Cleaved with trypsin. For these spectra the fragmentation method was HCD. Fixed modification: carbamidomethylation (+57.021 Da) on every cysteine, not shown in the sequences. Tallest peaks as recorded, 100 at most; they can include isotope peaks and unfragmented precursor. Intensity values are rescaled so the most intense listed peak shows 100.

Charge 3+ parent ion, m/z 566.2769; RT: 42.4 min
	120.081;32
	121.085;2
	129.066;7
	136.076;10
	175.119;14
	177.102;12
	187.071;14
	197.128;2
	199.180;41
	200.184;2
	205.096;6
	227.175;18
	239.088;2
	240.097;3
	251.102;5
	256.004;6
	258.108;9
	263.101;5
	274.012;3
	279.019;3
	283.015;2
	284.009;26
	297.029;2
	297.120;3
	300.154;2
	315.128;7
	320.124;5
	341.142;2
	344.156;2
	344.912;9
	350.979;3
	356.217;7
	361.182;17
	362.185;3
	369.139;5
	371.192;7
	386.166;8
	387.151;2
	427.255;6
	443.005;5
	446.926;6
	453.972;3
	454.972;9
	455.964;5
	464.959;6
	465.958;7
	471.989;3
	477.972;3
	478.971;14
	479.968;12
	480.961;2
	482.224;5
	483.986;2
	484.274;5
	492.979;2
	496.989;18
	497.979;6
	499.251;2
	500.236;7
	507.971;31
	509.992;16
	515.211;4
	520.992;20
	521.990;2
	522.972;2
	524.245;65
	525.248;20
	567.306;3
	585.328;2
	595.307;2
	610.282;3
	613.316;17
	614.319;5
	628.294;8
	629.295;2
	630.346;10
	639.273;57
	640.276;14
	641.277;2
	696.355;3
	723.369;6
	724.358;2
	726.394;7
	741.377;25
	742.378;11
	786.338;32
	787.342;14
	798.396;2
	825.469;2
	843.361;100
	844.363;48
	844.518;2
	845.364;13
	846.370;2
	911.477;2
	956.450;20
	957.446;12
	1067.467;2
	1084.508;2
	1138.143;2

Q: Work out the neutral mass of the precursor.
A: Applying (m/z − 1.00728) × 3 yields 1695.809 Da.

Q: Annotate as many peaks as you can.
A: 175.12: y1+ +R, 361.18: y3+ +GE, 524.25: y4+ +Y, 639.27: y5+ +D, 786.34: y6+ +F, 843.36: y7+ +G, 956.45: y8+ +L, 1084.51: y9+ +Q, 227.18: b2+ +LI, 356.22: b3+ +E, 427.26: b4+ +A, 484.27: b5+ +G, 613.32: b6+ +E, 741.38: b7+ +Q, 911.48: b9+ +LG, 344.16: y3-NH3+, 1067.47: y9-NH3+, 595.31: b6-H2O+, 723.37: b7-H2O+, 199.18: a2+, 129.07: int. AG, 177.10: int. GF-CO, 187.07: int. GE, 205.10: int. GF, 240.10: int. EQ-H2O, 258.11: int. EQ, 263.10: int. FD, 297.12: int. GEQ-H2O, 315.13: int. GEQ, 320.12: int. GFD, 371.19: int. EQL, 386.17: int. AGEQ, 387.15: int. EAGE, 120.08: imm F, 136.08: imm Y, 121.09: imm F M+1, 200.18: a2+ M+1, 362.19: y3+ M+1, 525.25: y4+ M+1, 614.32: b6+ M+1, 640.28: y5+ M+1, 641.28: y5+ M+2, 742.38: b7+ M+1, 787.34: y6+ M+1, 844.36: y7+ M+1, 845.36: y7+ M+2, 846.37: y7+ M+3, 957.45: y8+ M+1

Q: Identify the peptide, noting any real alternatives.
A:
1) LIEAGEQLGFDYGER | firm

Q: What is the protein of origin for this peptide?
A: Histone-lysine N-methyltransferase EHMT1 (EHMT1, Q9H9B1), residues 1231 to 1245.

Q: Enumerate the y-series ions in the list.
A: y1, y3, y4, y5, y6, y7, y8 and y9.

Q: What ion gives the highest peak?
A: It is y7+ at m/z 843.361: the last 7 residues (GFDYGER), charge 1+.

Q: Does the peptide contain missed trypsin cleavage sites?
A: No site was missed.